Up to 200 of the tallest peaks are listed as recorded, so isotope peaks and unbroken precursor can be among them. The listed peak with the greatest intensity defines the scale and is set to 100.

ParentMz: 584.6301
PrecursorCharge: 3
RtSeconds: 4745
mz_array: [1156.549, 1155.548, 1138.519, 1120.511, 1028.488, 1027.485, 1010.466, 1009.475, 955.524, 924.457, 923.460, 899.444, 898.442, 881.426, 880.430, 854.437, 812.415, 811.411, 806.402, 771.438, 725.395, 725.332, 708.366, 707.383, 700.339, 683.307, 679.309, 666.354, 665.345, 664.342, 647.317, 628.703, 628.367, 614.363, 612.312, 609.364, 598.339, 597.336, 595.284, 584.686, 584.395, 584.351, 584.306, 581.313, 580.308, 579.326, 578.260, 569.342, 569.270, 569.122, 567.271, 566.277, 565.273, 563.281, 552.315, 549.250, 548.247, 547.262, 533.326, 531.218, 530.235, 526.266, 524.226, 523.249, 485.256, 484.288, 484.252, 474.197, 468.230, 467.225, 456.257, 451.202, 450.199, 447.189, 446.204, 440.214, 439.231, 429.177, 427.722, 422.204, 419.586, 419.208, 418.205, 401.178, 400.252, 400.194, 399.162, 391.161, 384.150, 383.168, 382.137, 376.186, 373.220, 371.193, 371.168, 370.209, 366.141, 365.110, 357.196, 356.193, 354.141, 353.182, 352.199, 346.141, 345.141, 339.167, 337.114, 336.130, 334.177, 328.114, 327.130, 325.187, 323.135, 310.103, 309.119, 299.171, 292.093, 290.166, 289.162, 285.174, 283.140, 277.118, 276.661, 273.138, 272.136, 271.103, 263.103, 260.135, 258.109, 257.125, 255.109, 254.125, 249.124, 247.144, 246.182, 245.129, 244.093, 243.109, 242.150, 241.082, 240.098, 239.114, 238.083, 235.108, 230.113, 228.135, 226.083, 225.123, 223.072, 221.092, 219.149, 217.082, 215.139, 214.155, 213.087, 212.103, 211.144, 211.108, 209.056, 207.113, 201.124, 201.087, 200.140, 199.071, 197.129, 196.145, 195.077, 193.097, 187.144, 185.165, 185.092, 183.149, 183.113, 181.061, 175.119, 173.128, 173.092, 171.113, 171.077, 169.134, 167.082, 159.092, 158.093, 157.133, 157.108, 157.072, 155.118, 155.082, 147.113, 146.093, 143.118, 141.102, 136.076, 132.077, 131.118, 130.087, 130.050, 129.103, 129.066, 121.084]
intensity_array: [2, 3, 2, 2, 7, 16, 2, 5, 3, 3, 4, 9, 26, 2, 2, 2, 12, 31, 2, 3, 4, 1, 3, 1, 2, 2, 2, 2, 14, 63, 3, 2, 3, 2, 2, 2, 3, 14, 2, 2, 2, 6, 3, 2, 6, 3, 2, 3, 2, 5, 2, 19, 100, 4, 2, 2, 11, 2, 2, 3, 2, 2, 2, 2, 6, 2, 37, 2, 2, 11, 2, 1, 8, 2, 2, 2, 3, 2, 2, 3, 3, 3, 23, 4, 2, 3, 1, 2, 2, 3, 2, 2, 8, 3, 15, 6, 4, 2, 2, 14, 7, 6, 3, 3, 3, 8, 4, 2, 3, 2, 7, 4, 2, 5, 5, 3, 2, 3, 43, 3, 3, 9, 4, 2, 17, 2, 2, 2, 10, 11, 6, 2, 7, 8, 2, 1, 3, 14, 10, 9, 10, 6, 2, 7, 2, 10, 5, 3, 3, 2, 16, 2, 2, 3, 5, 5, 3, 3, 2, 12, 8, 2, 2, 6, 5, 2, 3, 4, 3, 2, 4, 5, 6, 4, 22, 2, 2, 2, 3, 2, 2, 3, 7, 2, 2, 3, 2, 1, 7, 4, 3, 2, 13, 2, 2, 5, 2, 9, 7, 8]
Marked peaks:
* 565.273 = y4
* 664.342 = y5
* 289.162 = y2
* 484.252 = b4
* 811.411 = y6
* 898.442 = y7
* 418.205 = y3
* 175.119 = y1
* 566.277 = y4 13C
* 272.136 = y2-NH3
* 1027.485 = y8
* 219.149 = internal FV-CO
* 371.168 = internal NQQ
* 665.345 = y5 13C
* 356.193 = b3
* 597.336 = b5
* 243.109 = internal NQ
* 207.113 = internal SF-CO
* 812.415 = y6 13C
* 467.225 = b4-NH3
* 548.247 = y4-NH3
* 257.125 = internal QQ
* 242.150 = internal QI
* 258.109 = internal QE
* 228.135 = b2
* 240.098 = internal QE-H2O
* 899.444 = y7 13C
* 277.118 = internal FE
* 247.144 = internal FV
* 339.167 = b3-NH3
* 1028.488 = y8 13C
* 235.108 = internal SF
* 327.130 = internal QES-H2O
* 249.124 = internal FE-CO
* 158.093 = y1-NH3
* 580.308 = b5-NH3
* 485.256 = b4 13C
* 353.182 = internal IQE-H2O
* 199.071 = internal ES-H2O
* 370.209 = internal QQI
* 1009.475 = y8-H2O
* 226.083 = internal EN-H2O
* 401.178 = y3-NH3
* 725.395 = b6
* 923.460 = b8-H2O
* 647.317 = y5-NH3
* 400.194 = y3-H2O
* 244.093 = internal EN
* 1155.548 = y9
* 708.366 = b6-NH3
* 211.108 = b2-NH3
* 214.155 = internal QI-CO
* 283.140 = y4^2+
* 290.166 = y2 13C
* 419.208 = y3 13C
* 569.342 = a5
* 924.457 = b8-H2O 13C
* 598.339 = b5 13C
* 371.193 = internal IQE
* 345.141 = internal QES
* 334.177 = internal SFV
* 579.326 = b5-H2O
* 230.113 = internal QE-CO
* 200.140 = a2
* 569.270 = y9-H2O^2+
* 1138.519 = y9-NH3
* 456.257 = a4
* 1010.466 = y8-NH3
* 391.161 = internal FEN
* 881.426 = y7-H2O 13C
* 547.262 = y4-H2O
* 880.430 = y7-H2O
* 376.186 = internal VFE
* 273.138 = y2-NH3 13C
* 1156.549 = y9 13C
* 854.437 = b7
* 217.082 = internal ES
* 157.108 = y1-H2O
* 549.250 = y4-NH3 13C
* 468.230 = b4-NH3 13C
* 666.354 = y5 13C2
* 581.313 = b5-NH3 13C
* 357.196 = b3 13C
* 707.383 = b6-H2O
Best hit: INQQIQESFVFENR, probability 99%
PTMs: none; Molecular formula: C77H118N22O25; Calculated mass: 1750.8638 Da; Intensity explained: 69%; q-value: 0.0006; Neutral mass: 1750.868 Da; Order not fixed by the main ion series: I1-N2

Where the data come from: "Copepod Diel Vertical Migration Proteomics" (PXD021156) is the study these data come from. For digestion, trypsin was used. The mass spectrometer used was Q Exactive, with HCD as the fragmentation method.